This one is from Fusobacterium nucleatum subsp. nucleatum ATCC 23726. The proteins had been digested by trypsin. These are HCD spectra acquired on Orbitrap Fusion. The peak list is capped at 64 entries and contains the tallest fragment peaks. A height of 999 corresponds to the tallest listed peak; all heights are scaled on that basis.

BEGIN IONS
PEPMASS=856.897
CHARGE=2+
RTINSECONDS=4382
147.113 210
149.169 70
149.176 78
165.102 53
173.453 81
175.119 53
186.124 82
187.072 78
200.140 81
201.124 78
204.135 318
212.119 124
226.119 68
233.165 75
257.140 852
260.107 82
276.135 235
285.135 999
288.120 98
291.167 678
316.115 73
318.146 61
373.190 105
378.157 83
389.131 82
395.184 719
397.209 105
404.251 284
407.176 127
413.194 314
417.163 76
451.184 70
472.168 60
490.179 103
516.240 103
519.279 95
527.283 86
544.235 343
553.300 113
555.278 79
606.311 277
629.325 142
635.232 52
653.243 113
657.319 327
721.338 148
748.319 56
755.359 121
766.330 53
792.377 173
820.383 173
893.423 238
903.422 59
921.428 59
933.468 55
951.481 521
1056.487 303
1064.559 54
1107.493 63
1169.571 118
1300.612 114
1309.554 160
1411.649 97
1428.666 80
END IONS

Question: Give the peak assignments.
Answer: 147.113 [y1+ +K], 204.135 [y2+ +G], 291.167 [y3+ +S], 404.251 [y4+ +I], 519.279 [y5+ +D], 606.311 [y6+ +S], 721.338 [y7+ +D], 792.377 [y8+ +A], 893.423 [y9+ +T], 1056.487 [y10+ +Y], 1169.571 [y11+ +I], 1300.612 [y12+ +M], 1428.666 [y13+ +Q], 285.135 [b2+ +HF], 413.194 [b3+ +Q], 544.235 [b4+ +M], 657.319 [b5+ +I], 820.383 [b6+ +Y], 921.428 [b7+ +T], 1107.493 [b9+ +AD], 1309.554 [b11+ +SD], 186.124 [y2-H2O+], 1411.649 [y13-NH3+], 395.184 [b3-H2O+], 903.422 [b7-H2O+], 257.140 [a2+], 516.240 [a4+], 629.325 [a5+], 187.072 [AD internal], 201.124 [IS internal], 260.107 [QM internal], 276.135 [FQ internal], 288.120 [TAD internal], 373.190 [QMI internal], 389.131 [ADSD internal], 407.176 [FQM internal], 451.184 [YTAD internal]

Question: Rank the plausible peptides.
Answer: HFQMIYTADSDISGK [high]

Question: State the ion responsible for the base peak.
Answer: m/z 285.135 corresponds to b2+, i.e. the first 2 residues (HF), charge 1+.

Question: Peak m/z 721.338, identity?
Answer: The peak at m/z 721.338 belongs to y7+, i.e. the last 7 residues (DSDISGK), charge 1+.

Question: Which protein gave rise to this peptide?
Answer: DUF4198 domain-containing protein (HMPREF0397_1623, D5REI8), residues 22 to 36.